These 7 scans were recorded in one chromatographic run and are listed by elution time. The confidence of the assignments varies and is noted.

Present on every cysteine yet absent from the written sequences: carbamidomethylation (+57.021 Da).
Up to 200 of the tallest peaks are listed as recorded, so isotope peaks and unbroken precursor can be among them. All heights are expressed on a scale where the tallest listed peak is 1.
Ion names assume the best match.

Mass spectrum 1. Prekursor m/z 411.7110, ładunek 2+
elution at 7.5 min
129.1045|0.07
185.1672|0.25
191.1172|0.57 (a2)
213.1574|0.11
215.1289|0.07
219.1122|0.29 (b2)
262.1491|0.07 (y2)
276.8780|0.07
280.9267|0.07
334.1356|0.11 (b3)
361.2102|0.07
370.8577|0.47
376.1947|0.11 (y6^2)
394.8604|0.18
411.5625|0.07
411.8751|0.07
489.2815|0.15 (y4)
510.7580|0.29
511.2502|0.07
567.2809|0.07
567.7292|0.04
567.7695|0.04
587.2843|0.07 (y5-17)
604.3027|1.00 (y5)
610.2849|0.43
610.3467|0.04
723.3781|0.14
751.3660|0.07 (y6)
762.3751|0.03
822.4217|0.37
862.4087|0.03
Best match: AFDQVSR (55%); else other (45%)

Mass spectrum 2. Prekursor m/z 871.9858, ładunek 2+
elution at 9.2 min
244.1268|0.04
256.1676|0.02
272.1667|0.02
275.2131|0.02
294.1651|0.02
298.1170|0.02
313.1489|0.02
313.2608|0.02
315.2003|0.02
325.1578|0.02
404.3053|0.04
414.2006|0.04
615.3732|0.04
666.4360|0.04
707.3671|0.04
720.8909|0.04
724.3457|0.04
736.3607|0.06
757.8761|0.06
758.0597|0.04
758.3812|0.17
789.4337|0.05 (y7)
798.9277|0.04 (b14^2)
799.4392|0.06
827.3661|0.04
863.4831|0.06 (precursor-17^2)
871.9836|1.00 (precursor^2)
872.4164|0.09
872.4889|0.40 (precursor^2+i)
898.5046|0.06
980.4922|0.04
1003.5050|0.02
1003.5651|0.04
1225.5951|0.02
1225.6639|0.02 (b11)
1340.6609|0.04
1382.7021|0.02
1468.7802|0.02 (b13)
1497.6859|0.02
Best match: IDQEILNKLASDKQK (50%); else other (50%)

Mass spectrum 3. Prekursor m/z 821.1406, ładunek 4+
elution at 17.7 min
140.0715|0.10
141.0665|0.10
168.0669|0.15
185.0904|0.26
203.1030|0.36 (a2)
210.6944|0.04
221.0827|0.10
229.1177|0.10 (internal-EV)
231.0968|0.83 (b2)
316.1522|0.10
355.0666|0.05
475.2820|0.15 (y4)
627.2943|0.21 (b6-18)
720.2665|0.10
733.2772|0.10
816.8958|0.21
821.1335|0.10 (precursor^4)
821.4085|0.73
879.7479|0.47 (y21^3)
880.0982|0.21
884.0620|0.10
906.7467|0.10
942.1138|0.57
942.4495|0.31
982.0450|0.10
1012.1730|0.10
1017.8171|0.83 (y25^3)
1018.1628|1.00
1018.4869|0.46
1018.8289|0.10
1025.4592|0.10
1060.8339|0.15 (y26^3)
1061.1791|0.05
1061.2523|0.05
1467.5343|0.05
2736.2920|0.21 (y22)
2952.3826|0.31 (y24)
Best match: TEVESVGYRPTEICQDRVEEHYENTLK (60%); else other (40%)

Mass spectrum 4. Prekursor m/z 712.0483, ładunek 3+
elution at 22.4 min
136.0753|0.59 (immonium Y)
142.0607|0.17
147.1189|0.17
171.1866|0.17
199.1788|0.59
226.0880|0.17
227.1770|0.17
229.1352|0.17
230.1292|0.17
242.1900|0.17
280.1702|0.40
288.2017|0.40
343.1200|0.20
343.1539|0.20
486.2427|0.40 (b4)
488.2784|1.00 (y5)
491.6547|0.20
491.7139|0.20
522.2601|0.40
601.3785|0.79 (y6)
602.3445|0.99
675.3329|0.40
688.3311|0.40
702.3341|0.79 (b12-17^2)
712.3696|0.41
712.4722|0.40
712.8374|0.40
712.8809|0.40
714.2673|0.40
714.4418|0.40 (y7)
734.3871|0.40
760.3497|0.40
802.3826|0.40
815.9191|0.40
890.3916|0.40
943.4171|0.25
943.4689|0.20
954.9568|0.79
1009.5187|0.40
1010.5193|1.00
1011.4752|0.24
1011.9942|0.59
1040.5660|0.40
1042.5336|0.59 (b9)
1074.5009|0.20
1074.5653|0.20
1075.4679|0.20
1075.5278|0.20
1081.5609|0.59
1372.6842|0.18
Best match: YKGHLENISYNTLIGAVNK (75%); else other (25%)

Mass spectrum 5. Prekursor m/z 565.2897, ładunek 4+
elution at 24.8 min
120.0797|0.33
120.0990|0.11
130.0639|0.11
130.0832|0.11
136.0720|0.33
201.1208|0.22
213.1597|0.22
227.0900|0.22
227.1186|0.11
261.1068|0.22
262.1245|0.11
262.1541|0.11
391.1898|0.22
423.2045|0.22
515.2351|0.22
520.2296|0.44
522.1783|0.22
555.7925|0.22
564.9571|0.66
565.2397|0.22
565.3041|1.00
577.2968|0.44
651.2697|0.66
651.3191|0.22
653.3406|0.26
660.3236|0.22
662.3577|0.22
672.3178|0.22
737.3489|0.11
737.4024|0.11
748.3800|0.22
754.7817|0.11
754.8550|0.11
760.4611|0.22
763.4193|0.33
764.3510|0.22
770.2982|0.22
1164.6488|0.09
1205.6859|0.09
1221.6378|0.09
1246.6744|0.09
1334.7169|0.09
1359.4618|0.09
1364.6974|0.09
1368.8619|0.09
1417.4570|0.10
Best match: unknown

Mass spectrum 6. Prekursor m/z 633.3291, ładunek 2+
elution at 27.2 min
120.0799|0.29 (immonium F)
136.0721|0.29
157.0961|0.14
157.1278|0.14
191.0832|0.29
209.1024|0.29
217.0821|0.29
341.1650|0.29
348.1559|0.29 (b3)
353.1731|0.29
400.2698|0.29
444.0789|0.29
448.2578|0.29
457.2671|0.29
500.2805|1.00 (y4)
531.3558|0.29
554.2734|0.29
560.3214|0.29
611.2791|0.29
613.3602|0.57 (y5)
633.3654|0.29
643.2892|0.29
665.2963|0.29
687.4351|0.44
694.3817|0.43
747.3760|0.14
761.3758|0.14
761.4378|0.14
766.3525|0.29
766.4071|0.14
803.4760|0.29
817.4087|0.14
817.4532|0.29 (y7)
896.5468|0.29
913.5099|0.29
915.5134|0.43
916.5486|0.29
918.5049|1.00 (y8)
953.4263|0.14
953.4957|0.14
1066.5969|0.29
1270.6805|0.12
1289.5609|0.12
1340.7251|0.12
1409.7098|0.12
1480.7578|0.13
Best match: AEFTGFIPEVR (75%); else other (25%)

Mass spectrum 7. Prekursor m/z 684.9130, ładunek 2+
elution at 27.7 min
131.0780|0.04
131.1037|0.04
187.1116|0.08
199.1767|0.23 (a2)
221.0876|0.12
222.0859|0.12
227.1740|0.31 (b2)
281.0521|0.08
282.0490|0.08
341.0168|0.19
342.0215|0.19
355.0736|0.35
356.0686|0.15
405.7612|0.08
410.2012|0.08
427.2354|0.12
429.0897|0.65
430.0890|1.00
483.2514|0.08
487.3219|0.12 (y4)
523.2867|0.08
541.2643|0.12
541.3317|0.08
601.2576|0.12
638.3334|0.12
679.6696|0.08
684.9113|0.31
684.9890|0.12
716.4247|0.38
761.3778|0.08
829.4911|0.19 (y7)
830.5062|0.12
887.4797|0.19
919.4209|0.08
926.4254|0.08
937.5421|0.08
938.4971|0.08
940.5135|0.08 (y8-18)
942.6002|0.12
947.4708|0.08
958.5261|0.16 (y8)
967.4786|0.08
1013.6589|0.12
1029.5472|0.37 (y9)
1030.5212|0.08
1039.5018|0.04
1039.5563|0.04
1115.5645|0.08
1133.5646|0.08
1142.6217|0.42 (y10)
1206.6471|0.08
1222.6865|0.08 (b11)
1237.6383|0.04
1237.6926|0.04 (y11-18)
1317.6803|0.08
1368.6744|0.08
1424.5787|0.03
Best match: ILLAEDNIINIK (65%); else other (35%)

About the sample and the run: The sample was digested using trypsin. Acquisition was done on TripleTOF 6600+.